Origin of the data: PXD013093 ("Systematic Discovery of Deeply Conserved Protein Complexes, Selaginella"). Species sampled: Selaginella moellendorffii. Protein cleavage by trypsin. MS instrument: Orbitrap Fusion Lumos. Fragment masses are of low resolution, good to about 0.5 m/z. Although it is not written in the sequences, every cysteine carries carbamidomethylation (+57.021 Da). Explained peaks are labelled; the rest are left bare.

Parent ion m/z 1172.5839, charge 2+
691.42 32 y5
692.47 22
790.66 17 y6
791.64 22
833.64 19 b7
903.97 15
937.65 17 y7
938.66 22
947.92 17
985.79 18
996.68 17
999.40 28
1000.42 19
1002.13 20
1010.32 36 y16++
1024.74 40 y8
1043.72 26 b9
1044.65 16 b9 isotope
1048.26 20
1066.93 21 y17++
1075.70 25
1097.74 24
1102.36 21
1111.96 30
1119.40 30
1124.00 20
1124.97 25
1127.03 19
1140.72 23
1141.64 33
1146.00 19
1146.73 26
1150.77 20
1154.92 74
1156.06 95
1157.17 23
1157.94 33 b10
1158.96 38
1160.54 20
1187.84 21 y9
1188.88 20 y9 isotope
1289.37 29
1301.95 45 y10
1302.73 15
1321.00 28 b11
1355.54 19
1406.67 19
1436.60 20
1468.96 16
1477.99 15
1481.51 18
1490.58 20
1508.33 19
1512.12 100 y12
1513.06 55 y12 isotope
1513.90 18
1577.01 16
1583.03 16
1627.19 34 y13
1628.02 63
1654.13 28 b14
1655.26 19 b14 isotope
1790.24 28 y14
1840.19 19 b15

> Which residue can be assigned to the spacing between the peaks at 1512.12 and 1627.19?
Spacing 115.07 -> aspartate (D), residue mass 115.03.

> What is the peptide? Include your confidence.
VLLTQYDPLNYSFVWSENR [0.99]

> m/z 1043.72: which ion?
m/z 1043.72, ion b9, the first 9 residues (VLLTQYDPL), charge 1+.

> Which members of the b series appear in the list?
b7, b9, b10, b11, b14 and b15.

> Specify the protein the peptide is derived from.
Uncharacterized protein (SELMODRAFT_406403, D8R289), residues 258 to 276; it is shared, with other genes numbering 1.

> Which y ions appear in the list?
y5, y6, y7, y8, y9, y10, y12, y13, y14, y16 and y17.